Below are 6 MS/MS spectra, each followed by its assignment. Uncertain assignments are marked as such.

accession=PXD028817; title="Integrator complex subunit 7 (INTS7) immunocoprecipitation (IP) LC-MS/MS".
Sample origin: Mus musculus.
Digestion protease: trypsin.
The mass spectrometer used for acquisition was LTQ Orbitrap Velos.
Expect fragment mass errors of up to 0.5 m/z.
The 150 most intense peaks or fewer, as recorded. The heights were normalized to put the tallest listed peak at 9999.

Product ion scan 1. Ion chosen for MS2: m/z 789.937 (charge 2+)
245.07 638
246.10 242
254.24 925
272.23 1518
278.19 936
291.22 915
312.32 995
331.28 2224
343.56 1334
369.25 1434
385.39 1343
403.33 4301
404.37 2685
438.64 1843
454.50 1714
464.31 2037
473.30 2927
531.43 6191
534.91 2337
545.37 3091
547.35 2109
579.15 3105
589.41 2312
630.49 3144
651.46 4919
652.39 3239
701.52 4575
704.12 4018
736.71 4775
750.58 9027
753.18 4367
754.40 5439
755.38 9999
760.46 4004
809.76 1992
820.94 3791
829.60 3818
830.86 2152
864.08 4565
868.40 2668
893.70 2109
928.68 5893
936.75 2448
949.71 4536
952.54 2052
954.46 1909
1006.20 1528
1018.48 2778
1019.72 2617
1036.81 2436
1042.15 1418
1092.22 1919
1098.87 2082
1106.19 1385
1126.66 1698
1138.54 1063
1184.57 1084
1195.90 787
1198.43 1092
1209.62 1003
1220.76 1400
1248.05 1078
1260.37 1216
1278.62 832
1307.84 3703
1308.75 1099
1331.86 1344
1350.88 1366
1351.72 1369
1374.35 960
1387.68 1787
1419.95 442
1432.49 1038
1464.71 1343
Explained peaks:
- 254.24: y2-H2O
- 272.23: y2
- 278.19: b3-H2O
- 385.39: y3-H2O
- 403.33: y3
- 531.43: y4
- 630.49: y5
- 651.46: b6
- 701.52: y6
- 750.58: b7
- 829.60: y7
- 928.68: y8
- 949.71: b9
- 1307.84: b12
- 1308.75: b12 M+1
Top hit: [Gln->pyro-Glu]-QLAELLVQAVQMPR (0.99)
Monoisotopic mass: 1577.8599 Da
Matched intensity: 30%
Neutral mass: 1577.859 Da
Residues whose order the peaks leave open: Q1-L6, P13-R14

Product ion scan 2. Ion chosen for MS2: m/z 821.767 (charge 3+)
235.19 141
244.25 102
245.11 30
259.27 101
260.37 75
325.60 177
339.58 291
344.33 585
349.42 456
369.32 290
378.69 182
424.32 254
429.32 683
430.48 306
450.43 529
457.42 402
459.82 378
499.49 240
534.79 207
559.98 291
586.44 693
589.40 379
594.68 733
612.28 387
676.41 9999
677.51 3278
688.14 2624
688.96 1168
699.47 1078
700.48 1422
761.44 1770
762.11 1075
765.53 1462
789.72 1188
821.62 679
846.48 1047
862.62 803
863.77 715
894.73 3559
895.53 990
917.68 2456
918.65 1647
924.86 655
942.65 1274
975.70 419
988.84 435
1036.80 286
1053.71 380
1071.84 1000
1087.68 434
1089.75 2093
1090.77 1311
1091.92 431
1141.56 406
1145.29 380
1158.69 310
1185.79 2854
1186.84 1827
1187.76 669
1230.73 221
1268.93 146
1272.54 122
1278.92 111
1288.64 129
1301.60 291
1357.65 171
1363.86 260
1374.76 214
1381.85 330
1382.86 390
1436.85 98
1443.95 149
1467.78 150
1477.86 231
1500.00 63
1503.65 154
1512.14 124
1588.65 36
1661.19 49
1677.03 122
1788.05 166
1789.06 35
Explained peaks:
- 676.41: y6 or b6
- 699.47: b13-H2O 2+
- 862.62: y8
- 894.73: y16 2+ or b16 2+
- 1301.60: b12
Top hit: QVPTHLSPALKENWSVASELEK (0.90)
Monoisotopic mass: 2462.2805 Da
Matched intensity: 25%
Neutral mass: 2462.279 Da
Residues whose order the peaks leave open: Q1-E12, N13-W14, S15-K22

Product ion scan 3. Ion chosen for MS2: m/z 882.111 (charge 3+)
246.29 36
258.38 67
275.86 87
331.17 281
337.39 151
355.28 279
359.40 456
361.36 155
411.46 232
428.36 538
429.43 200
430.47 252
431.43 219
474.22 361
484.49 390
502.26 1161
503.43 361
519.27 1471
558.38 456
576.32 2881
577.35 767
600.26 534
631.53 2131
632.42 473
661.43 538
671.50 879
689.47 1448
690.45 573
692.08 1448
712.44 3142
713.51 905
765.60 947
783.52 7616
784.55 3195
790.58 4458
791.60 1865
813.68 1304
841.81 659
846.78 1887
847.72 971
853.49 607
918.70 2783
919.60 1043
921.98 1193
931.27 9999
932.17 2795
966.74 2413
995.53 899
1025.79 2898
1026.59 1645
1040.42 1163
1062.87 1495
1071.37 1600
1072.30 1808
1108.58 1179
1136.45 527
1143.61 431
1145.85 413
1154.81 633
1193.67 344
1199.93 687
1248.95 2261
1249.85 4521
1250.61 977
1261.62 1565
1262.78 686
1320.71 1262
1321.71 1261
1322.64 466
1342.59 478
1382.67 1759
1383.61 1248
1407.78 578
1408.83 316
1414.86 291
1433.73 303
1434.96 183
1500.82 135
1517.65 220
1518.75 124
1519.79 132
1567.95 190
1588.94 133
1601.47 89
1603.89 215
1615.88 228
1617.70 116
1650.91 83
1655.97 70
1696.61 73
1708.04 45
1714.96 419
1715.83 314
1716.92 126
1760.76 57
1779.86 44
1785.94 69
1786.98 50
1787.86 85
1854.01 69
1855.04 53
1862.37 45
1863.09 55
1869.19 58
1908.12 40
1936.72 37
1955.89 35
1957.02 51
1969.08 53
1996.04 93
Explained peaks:
- 355.28: b3-H2O
- 558.38: y12-H2O 2+
- 692.08: b11 2+
- 783.52: y16 2+
- 790.58: y7
- 791.60: y7 M+1
- 918.70: y9
- 919.60: y9 M+1
- 1025.79: b19-H2O 2+
- 1062.87: y11 or b20 2+
- 1071.37: y20-H2O 2+
- 1382.67: b11
- 1383.61: b11 M+1
Top hit: M[Oxidation]KPLWIMYSSEEAGSAGNVGIIFK (0.70); or MKPLWIM[Oxidation]YSSEEAGSAGNVGIIFK (0.15)
The peaks do not settle the modification site.
Neutral mass: 2643.311 Da

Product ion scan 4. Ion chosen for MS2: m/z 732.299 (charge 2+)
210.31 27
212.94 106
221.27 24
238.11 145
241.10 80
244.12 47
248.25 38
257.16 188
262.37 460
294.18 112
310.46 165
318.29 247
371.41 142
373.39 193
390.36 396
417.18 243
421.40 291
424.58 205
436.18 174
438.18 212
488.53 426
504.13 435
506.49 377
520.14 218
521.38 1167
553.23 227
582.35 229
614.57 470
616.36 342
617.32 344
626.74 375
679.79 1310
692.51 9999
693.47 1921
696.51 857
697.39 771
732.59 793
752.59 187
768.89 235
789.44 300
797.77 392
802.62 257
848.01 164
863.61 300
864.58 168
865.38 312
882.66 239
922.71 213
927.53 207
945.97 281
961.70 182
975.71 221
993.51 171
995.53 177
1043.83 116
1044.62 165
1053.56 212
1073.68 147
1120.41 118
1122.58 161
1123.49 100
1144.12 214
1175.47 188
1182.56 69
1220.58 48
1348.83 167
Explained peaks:
- 262.37: y2
- 506.49: y4
- 616.36: b5
- 617.32: y5-H2O
Top hit: GWEDQNVEDEDK (0.90)
Monoisotopic mass: 1462.5848 Da
Matched intensity: 5%
Neutral mass: 1462.583 Da
Residues whose order the peaks leave open: G1-Q5, N6-E8, D9-E10, D11-K12

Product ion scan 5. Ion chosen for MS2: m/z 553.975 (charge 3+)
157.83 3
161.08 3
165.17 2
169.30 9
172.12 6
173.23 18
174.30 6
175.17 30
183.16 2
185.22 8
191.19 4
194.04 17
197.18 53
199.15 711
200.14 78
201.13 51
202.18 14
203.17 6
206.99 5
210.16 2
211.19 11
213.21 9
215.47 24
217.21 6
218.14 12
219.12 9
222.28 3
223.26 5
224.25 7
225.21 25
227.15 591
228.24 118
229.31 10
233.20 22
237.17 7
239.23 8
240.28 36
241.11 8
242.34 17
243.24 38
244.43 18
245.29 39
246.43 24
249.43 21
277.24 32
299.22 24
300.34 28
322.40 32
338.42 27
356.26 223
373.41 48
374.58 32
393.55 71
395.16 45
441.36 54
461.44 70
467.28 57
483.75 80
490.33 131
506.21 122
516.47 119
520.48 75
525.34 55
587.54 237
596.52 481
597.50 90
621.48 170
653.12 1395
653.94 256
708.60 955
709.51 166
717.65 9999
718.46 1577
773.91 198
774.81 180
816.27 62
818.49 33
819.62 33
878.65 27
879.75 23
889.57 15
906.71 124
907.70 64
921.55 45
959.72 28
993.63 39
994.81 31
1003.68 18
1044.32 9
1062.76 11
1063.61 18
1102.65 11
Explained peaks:
- 199.15: a2
- 227.15: b2
- 653.12: y11 2+
- 717.65: y12 2+
Top hit: LLKQQSDILEM[Oxidation]VAR (0.90)
Monoisotopic mass: 1658.9025 Da
Matched intensity: 64%
Neutral mass: 1658.903 Da
Residues whose order the peaks leave open: Q4-R14

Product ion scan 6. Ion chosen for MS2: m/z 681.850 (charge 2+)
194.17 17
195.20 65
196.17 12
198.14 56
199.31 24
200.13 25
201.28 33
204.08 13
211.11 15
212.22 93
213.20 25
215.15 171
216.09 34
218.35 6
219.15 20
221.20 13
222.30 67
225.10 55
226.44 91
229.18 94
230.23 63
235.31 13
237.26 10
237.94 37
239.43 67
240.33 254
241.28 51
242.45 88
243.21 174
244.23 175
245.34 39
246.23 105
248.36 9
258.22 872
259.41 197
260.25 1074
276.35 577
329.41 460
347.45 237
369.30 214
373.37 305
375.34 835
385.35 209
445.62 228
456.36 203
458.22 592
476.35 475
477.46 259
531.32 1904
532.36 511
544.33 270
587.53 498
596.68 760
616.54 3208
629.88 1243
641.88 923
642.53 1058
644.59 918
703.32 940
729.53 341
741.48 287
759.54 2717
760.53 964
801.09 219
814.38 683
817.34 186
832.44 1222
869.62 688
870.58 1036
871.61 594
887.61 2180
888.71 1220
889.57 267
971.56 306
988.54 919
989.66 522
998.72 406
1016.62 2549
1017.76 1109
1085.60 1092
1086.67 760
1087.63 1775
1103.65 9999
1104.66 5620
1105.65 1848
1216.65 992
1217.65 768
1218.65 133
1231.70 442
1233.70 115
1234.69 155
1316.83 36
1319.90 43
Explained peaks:
- 260.25: y2
- 329.41: y3-H2O
- 347.45: y3
- 476.35: y4
- 869.62: b7-H2O
- 870.58: b7-NH3
- 871.61: b7-NH3 M+1
- 887.61: b7
- 888.71: b7 M+1
- 988.54: a8
- 1016.62: b8
- 1017.76: b8 M+1
- 1085.60: b9-H2O
- 1087.63: y9-NH3
- 1103.65: b9
- 1104.66: y9
- 1105.65: y9 M+1
- 1216.65: b10
- 1217.65: b10 M+1
Top hit: EELC[Carbamidomethyl]NKIESLK (0.85)
Monoisotopic mass: 1361.6861 Da
Matched intensity: 55%
Neutral mass: 1361.685 Da
Residues whose order the peaks leave open: L3-I7